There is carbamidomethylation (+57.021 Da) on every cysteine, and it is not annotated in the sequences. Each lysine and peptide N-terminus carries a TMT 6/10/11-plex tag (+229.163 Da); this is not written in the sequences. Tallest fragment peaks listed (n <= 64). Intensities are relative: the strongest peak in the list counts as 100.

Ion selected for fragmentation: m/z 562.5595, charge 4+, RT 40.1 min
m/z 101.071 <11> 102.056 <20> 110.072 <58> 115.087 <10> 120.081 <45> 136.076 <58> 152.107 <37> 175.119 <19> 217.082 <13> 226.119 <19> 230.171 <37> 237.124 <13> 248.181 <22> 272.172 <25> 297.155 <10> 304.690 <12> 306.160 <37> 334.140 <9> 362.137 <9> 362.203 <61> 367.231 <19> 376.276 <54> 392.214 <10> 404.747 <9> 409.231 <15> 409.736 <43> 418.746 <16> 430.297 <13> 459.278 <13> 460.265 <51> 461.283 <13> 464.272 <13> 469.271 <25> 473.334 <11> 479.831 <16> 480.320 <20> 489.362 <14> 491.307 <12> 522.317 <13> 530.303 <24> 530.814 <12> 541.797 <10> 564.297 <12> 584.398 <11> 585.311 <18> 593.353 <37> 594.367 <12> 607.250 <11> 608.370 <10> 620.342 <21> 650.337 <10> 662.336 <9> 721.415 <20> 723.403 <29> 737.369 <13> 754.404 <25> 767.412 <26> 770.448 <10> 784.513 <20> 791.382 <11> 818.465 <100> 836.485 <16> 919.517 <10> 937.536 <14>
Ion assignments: 175.119 (y1), 272.172 (y2), 409.231 (y3), 522.317 (y4), 593.353 (y5), 721.415 (y6), 818.465 (y7), 409.736 (y7(2+)), 367.231 (b1), 480.320 (b2), 608.370 (b3), 304.690 (b3(2+)), 723.403 (b4), 362.203 (b4(2+)), 836.485 (b5), 418.746 (b5(2+)), 937.536 (b6), 469.271 (b6(2+)), 754.404 (y13-17(2+)), 919.517 (b6-18), 460.265 (b6-18(2+)), 541.797 (b7-18(2+)), 585.311 (b8-18(2+)), 217.082 (internal-SE), 226.119 (internal-PQ), 297.155 (internal-PQA), 101.071 (immonium Q), 102.056 (immonium E), 110.072 (immonium H), 136.076 (immonium Y), 230.171 (intact tag)
Peptide matches:
#1 HLQDLTYSEIPQALHPR (confidence 99%)
Elemental formula: C98[13C]4H160N27[15N]O29 | Calculated monoisotopic mass: 2246.2011 Da | Error: +3.5 ppm | Explained intensity: 60% | Bond coverage: 13 of 16 | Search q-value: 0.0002 | Source protein: SZT2 subunit of KICSTOR complex (Szt2, D3ZUQ8) | Protein positions: 925-941 | Protein's organism: Rattus norvegicus

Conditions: Sample species: Rattus norvegicus. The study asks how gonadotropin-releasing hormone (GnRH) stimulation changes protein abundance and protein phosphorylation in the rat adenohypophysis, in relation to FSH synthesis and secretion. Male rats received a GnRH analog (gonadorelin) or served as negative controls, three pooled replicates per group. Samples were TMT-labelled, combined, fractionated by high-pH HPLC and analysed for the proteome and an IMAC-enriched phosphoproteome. Sample details: material: adenohypophysis; multiplexed conditions: negative control and GnRH (gonadorelin) treated. Enzyme used for proteolysis: trypsin. Acquired on Q Exactive HF with HCD.